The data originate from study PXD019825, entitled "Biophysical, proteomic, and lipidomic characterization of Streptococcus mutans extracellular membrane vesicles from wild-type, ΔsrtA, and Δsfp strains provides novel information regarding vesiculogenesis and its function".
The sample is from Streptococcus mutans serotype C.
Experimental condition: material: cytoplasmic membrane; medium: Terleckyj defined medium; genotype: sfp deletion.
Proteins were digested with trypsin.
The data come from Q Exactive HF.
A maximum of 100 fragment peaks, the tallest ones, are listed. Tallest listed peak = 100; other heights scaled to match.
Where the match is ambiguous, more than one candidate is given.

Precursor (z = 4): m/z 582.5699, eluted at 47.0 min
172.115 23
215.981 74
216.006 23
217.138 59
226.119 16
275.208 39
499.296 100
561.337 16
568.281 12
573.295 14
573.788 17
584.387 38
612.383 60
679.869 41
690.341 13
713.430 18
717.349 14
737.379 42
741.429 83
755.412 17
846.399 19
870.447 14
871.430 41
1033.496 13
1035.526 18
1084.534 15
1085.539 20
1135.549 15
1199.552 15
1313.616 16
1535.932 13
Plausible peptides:
  RITQIEIDGSIRPITEDDKK, fairly confident, 90%
Elemental formula: C99H171N29O35; Monoisotopic mass: 2326.2492 Da; Precursor error: +0.5 ppm; Bonds covered: 6 of 19; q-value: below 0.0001; Source protein: P-type Ca(2+) transporter (IGS65_004415, A0AAX1K4V7); Residues: 455-474; Measured neutral mass: 2326.250 Da; Order not fixed by the main ion series: R1-Q4, G9-D18
Assignments:
275.208: y_2
499.296: b_4
584.387: a_5
612.383: b_5
679.869: y_12++
713.430: a_6
717.349: y_6-H2O
737.379: y_13++
741.429: b_6